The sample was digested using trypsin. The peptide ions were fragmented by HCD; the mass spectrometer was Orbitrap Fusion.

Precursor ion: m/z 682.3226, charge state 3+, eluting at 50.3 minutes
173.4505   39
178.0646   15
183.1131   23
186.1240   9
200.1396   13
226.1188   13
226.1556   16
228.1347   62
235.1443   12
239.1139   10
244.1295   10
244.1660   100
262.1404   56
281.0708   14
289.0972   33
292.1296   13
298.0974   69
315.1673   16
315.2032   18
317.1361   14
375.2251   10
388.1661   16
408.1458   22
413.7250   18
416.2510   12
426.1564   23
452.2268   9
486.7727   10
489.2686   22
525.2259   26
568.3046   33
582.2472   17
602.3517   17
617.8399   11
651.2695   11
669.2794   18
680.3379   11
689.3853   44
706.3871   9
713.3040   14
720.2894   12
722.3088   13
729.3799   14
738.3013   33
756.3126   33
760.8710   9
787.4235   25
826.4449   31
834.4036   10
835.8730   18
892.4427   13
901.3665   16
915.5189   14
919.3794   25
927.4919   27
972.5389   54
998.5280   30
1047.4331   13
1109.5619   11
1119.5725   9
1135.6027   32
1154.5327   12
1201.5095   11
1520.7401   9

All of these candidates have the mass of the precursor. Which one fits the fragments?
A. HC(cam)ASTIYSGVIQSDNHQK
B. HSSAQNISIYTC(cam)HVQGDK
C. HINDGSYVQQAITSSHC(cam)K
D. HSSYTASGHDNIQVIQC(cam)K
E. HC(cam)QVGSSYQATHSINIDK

Candidate E.

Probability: 0.99
Peak assignments:
262.1404	y2+
375.2251	y3+
489.2686	y4+
602.3517	y5+
689.3853	y6+
826.4449	y7+
413.7250	y7++
927.4919	y8+
998.5280	y9+
1520.7401	y14+
760.8710	y14++
298.0974	b2+
426.1564	b3+
525.2259	b4+
582.2472	b5+
669.2794	b6+
756.3126	b7+
919.3794	b8+
1047.4331	b9+
722.3088	b13++
835.8730	b15++
244.1295	y2-H2O+
1109.5619	y10-NH3+
680.3379	y12-NH3++
408.1458	b3-H2O+
651.2695	b6-H2O+
738.3013	b7-H2O+
901.3665	b8-H2O+
1201.5095	b11-H2O+
713.3040	b13-H2O++
239.1139	internal TH
289.0972	internal C(cam)Q
292.1296	internal YQ
315.1673	internal SIN
388.1661	internal C(cam)QV
452.2268	internal HSIN
Probable second peptide in the scan: GAVYGKEELTAPK, charge 2, m/z 681.87; its peaks: b3+ 228.1347, y2+ 244.1660, y3+ 315.2032, y4+ 416.2510, y7+ 787.4235, b8+ 834.4036, y8+ 915.5189, y9+ 972.5389, b11+ 1119.5725, y10+ 1135.6027